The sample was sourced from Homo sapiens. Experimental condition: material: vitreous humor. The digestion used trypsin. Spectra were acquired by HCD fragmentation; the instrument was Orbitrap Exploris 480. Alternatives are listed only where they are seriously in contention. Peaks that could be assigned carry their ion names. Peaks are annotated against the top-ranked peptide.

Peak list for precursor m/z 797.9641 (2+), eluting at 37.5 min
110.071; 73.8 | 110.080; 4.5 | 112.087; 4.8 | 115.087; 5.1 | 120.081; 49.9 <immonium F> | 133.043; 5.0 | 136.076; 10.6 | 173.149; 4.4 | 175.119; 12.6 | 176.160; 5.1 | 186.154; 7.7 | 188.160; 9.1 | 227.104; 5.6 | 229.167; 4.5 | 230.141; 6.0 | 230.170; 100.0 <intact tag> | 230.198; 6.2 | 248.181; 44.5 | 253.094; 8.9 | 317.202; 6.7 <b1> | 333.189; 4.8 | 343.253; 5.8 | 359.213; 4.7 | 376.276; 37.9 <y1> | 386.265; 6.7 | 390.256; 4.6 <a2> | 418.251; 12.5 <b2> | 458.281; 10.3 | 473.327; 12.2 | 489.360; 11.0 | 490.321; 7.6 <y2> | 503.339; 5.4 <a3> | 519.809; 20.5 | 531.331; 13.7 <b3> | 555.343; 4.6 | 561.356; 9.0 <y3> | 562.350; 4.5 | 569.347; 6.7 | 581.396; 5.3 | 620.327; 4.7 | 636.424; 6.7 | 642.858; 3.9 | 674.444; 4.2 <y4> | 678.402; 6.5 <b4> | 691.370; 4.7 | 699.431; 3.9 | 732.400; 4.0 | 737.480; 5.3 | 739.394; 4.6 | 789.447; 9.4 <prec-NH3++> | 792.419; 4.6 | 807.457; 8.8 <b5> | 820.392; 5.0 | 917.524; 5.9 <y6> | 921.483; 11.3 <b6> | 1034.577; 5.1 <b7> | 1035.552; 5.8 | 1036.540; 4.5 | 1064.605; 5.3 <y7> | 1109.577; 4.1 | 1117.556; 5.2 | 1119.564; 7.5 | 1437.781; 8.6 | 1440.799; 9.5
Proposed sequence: [TMT6plex]-STIFENLANK[TMT6plex] 0.99
Modified residues: a TMT 6/10/11-plex tag on the N-terminus and a TMT 6/10/11-plex tag on K10 | Chemical formula: C66[13C]8H121N15[15N]2O21 | Error: +0.3 ppm | Share of listed intensity explained: 43% | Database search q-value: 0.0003 | Neutral mass: 1593.914 Da | Specificity: one end was not made by the enzyme | Order not fixed by the main ion series: none